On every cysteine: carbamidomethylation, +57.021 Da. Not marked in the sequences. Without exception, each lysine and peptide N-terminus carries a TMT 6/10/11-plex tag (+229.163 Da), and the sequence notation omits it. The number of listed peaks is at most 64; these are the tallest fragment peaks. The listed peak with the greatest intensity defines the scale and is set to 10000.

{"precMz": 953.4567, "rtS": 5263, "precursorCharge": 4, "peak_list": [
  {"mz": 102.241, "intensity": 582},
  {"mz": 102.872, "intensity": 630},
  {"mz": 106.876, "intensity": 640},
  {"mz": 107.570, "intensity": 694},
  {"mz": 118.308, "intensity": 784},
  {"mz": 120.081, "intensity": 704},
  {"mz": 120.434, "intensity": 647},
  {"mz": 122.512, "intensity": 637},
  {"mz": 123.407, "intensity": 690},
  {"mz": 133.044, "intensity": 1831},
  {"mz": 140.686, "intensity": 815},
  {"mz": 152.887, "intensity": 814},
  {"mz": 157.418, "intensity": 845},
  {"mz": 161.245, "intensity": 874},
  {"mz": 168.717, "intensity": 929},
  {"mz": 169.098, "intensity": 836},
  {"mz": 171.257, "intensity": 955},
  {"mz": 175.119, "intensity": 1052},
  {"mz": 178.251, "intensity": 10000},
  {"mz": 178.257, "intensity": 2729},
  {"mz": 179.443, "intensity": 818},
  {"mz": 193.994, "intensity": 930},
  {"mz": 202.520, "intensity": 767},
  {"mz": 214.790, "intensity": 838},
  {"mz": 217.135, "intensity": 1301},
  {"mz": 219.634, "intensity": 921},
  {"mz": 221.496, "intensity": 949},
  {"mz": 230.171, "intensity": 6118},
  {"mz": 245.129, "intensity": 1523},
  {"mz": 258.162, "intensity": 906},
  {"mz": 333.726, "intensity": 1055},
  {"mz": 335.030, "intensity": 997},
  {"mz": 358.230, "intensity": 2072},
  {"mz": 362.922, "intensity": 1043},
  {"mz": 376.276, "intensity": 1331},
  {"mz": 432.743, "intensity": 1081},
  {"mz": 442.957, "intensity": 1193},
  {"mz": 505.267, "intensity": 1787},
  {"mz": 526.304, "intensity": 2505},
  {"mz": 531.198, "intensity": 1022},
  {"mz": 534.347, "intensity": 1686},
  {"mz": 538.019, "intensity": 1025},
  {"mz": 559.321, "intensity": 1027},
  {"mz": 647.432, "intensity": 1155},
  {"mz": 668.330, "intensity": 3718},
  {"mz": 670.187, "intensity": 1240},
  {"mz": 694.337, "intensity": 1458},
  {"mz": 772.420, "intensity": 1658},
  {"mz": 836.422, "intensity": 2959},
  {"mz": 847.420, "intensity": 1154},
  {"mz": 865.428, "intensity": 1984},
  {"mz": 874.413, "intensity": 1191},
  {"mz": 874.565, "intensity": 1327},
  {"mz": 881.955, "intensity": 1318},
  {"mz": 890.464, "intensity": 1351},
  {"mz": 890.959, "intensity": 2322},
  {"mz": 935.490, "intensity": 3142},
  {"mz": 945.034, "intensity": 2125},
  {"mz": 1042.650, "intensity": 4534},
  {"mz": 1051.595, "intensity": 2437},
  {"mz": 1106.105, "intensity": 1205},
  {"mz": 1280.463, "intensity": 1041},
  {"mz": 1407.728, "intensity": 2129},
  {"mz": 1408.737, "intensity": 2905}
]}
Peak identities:
120.08  imm. F
133.04  imm. C(cam)
175.12  y1+
230.17  tag ion
358.23  b1+
505.27  b2+
526.30  y6++
668.33  b3+
694.34  y5+
772.42  b5-CH4SO+
836.42  b5+
881.96  y13-NH3++
890.46  y13++
890.96  y13++ M+1
935.49  b6+
1051.60  y6+
1407.73  y10+
1408.74  y10+ M+1
Candidates:
* QM[+15.9949]YPAVCASCGVDTM[+15.9949]VPFQPSGDKPVYCR, 0.90
Backbone bonds with an ion: 10 of 28; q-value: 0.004; Taxon: Desulfitobacterium hafniense; Order taken from the database: P4-A5, C7-V16, P17-Q19, P20-D23, P25-C28

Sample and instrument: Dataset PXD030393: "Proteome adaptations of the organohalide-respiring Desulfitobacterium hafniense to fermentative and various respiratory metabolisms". Organism: Desulfitobacterium hafniense DCB-2. Sample conditions: strain: DCB-2; material: cells; extract: OFF-Gel peptide fraction; fraction: 02. The protein sample was treated with trypsin for digestion. The mass spectrometer used was Orbitrap Fusion Lumos, with HCD as the fragmentation method.